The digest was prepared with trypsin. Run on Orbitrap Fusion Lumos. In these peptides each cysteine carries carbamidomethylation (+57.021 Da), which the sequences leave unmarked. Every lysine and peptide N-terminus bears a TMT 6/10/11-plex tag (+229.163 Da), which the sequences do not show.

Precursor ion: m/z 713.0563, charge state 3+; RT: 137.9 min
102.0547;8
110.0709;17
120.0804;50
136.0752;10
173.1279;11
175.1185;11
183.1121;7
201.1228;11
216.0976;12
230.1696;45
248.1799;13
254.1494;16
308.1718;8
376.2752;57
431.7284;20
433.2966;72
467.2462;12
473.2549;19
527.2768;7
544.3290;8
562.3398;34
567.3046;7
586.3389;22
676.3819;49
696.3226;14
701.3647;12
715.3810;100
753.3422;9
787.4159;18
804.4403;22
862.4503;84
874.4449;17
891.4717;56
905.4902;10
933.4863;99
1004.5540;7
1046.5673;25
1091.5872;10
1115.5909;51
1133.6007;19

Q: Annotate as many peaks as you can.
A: 102.05 = imm(E) | 120.08 = imm(F) | 173.13 = LS-CO internal | 183.11 = LS-H2O internal | 201.12 = LS internal | 216.10 = SQ internal | 230.17 = intact tag | 376.28 = y1 | 433.30 = y2 | 473.25 = b2 | 544.33 = y3-H2O | 562.34 = y3 | 586.34 = b3 | 676.38 = y4 | 715.38 = b4 | 787.42 = y5-NH3 | 804.44 = y5 | 862.45 = b5 | 874.44 = y6-NH3 | 891.47 = y6 | 905.49 = a6 | 933.49 = b6 | 1004.55 = y7 | 1046.57 = b7 | 1091.59 = y8 | 1115.59 = b8-H2O | 1133.60 = b8

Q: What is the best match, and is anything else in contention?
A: NEIEFALSISQNEGK
Assignment confidence: firm, 99%

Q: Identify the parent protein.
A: Aminopeptidase (ERAP1, A0ABI7WVQ6), residues 835 to 849.

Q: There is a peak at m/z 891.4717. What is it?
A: m/z 891.4717 is labelled y6, which refers to the last 6 residues (SQNEGK), charge 1+.

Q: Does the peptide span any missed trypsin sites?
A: The peptide contains none.

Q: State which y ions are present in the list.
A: y1, y2, y3, y4, y5, y6, y7 and y8.